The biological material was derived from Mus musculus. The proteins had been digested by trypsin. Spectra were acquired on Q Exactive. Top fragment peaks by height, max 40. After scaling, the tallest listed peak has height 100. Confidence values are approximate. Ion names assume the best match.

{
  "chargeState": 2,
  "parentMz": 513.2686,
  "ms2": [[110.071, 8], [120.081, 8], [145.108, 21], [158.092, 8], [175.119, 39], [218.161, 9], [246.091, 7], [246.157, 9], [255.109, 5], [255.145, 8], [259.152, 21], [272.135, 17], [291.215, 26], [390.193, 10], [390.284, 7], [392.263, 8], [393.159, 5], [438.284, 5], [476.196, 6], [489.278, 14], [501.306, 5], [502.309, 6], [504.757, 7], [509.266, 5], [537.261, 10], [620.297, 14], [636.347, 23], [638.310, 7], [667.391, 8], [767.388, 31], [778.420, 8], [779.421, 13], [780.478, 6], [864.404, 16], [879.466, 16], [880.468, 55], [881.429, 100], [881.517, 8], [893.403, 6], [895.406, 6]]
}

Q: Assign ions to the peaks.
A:
120.081 → imm(F)
145.108 → tag ion
158.092 → y1-NH3
175.119 → y1
259.152 → b1
272.135 → y2-NH3
390.193 → b2
489.278 → y4
504.757 → precursor-NH3 2+
509.266 → a3
537.261 → b3
620.297 → b4-H2O
636.347 → y5
638.310 → b4
767.388 → y6

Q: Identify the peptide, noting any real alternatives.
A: (+144.10)-NMFTVNR (0.99)